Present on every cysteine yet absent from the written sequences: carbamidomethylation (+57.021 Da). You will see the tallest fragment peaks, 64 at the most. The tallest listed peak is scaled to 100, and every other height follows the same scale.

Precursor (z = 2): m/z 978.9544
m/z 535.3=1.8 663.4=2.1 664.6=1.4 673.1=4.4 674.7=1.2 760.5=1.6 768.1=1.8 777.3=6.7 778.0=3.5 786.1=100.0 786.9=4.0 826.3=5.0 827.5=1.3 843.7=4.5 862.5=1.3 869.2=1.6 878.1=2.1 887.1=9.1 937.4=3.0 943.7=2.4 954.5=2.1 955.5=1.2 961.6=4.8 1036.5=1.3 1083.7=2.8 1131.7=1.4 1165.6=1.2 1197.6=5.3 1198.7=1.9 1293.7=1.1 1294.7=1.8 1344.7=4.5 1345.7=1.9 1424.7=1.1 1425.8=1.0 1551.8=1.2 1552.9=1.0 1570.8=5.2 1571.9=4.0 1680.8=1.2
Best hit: ALSDPEFNEQYKEQMK 0.99
Modifications: none; Elemental formula: C85H129N21O30S; Calculated monoisotopic mass: 1955.8935 Da; Error: +0.4 ppm; Intensity explained: 79%; Backbone bonds with an ion: 11 of 15; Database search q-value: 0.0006; Protein match: Thymidylate synthase (thyA, A6QGX8); Position in protein: 111-126; Species: Staphylococcus aureus; Measured neutral mass: 1955.894 Da; Order not shown by the fragments: P5-E6, E13-K16
Annotation: 535.3 y4, 663.4 y5, 673.1 y10++, 786.1 y12++, 826.3 y6, 827.5 y6 13C, 843.7 y13++, 878.1 y14-H2O++, 887.1 y14++, 943.7 y15++, 954.5 y7, 955.5 y7 13C, 1083.7 y8, 1197.6 y9, 1198.7 y9 13C, 1344.7 y10, 1345.7 y10 13C, 1570.8 y12, 1571.9 y12 13C

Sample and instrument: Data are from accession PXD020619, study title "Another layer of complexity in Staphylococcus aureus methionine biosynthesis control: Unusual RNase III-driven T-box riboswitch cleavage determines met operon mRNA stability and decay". Organism of origin: Staphylococcus aureus subsp. aureus str. Newman. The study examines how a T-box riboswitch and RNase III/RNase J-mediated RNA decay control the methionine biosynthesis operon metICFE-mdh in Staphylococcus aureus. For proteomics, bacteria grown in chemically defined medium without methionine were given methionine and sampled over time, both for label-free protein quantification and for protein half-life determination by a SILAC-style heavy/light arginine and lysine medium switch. Experimental condition: strain: Newman; material: cells; medium: chemically defined medium without methionine; treatment: methionine addition after methionine deprivation; dose: 10 mM methionine. Enzyme used for proteolysis: trypsin. MS2 resolution: low (0.5 m/z tolerance).